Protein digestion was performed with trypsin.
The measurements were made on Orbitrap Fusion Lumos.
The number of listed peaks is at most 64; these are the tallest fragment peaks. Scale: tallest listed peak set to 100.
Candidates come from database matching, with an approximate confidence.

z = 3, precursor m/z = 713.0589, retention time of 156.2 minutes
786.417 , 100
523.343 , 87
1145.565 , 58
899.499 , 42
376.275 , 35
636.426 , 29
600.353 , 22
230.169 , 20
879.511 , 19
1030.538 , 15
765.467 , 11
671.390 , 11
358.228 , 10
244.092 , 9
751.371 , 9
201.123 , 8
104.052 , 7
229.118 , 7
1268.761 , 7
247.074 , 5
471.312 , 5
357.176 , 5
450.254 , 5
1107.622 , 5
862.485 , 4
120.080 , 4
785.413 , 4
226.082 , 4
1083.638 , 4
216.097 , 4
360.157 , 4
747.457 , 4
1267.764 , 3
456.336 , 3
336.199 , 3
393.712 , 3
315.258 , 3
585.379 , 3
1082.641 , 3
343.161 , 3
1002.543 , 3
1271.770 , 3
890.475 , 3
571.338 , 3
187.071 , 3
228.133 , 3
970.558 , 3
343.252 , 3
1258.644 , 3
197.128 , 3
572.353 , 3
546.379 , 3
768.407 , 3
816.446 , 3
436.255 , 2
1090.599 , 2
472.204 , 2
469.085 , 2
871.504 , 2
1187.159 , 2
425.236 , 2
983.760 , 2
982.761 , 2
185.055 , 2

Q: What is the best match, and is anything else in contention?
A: [TMT6plex]-QLEADIMDINEIFK[TMT6plex]
Chance of being right: 99%

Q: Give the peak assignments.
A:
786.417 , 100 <b5>
523.343 , 87 <y2>
1145.565 , 58 <b8>
899.499 , 42 <b6>
376.275 , 35 <y1>
636.426 , 29 <y3>
600.353 , 22 <b3>
230.169 , 20 <intact tag>
879.511 , 19 <y5>
1030.538 , 15 <b7>
765.467 , 11 <y4>
671.390 , 11 <b4>
358.228 , 10 <b1>
244.092 , 9 <int. NE>
751.371 , 9 <?>
201.123 , 8 <int. DI-28>
104.052 , 7 <M immonium>
229.118 , 7 <int. DI>
1268.761 , 7 <?>
247.074 , 5 <int. MD>
471.312 , 5 <b2>
357.176 , 5 <int. INE>
450.254 , 5 <?>
1107.622 , 5 <y7>
862.485 , 4 <y5-17>
120.080 , 4 <F immonium>
785.413 , 4 <?>
226.082 , 4 <int. NE-18>
1083.638 , 4 <?>
216.097 , 4 <int. NE-28>
360.157 , 4 <int. DIM>
747.457 , 4 <y4-18>
1267.764 , 3 <?>
456.336 , 3 <?>
336.199 , 3 <?>
393.712 , 3 <?>
315.258 , 3 <?>
585.379 , 3 <?>
1082.641 , 3 <?>
343.161 , 3 <int. DIN>
1002.543 , 3 <a7>
1271.770 , 3 <?>
890.475 , 3 <y13^2>
571.338 , 3 <?>
187.071 , 3 <int. AD>
228.133 , 3 <int. IN>
970.558 , 3 <?>
343.252 , 3 <?>
1258.644 , 3 <b9>
197.128 , 3 <?>
572.353 , 3 <a3>
546.379 , 3 <?>
768.407 , 3 <b5-18>
816.446 , 3 <?>
436.255 , 2 <?>
1090.599 , 2 <y7-17>
472.204 , 2 <int. DINE>
469.085 , 2 <?>
871.504 , 2 <a6>
1187.159 , 2 <?>
425.236 , 2 <?>
983.760 , 2 <?>
982.761 , 2 <?>
185.055 , 2 <?>

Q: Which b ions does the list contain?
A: b1, b2, b3, b4, b5, b6, b7, b8 and b9.

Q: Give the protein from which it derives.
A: Syntaxin-7 (STX7, A0ABI7XL53), residues 204 to 217.

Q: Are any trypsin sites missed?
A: Missed sites: 0.